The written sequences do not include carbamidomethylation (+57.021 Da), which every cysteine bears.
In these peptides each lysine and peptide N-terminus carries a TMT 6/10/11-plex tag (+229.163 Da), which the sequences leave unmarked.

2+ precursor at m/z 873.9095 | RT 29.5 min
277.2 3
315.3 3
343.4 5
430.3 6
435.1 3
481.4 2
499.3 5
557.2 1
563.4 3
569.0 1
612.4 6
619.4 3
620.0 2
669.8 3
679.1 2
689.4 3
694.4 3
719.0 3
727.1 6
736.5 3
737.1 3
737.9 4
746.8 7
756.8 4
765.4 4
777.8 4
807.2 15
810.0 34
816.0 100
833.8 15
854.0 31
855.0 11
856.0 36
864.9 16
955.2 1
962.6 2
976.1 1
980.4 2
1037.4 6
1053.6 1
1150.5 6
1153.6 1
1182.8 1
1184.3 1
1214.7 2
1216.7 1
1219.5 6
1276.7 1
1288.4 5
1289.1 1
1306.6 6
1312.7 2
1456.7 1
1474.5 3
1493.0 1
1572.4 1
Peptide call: ISS[+79.9663]LGSQAMQMER
Match probability: 0.95
Alternative assignments: none found
PTMs: phosphorylation on S3
Molecular formula: C65[13C]4H121N19[15N]O26PS2
Precursor error: -0.0 ppm
Bond coverage: 9 of 12
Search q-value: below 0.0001
Taxon: Homo sapiens
Observed mass: 1745.804 Da
Order not fixed by the main ion series: S6-Q7, M11-R13
Labelled peaks: 315.3 (a1) | 343.4 (b1) | 430.3 (b2) | 435.1 (y3) | 499.3 (b3-H3PO4) | 563.4 (y4) | 612.4 (b4-H3PO4) | 694.4 (y5) | 765.4 (y6) | 864.9 (precursor-H2O++) | 980.4 (y8) | 1037.4 (y9) | 1053.6 (b8) | 1150.5 (y10) | 1214.7 (b10-H3PO4) | 1219.5 (y11-H3PO4) | 1306.6 (y12-H3PO4) | 1312.7 (b10) | 1474.5 (b12-H3PO4)

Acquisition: The sample is from Homo sapiens. Sample conditions: strain: ALL-5 primary acute lymphoblastic leukemia cells; material: cells (G1 phase, elutriated); health: acute lymphoblastic leukemia; medium: Iscove's Modified Dulbecco's Medium with supplements; extract: phosphopeptide enriched (TiO2 and Fe-NTA). The proteins were cleaved with trypsin. Spectrometer: Orbitrap Fusion Lumos. Fragment masses are of low resolution, good to about 0.5 m/z.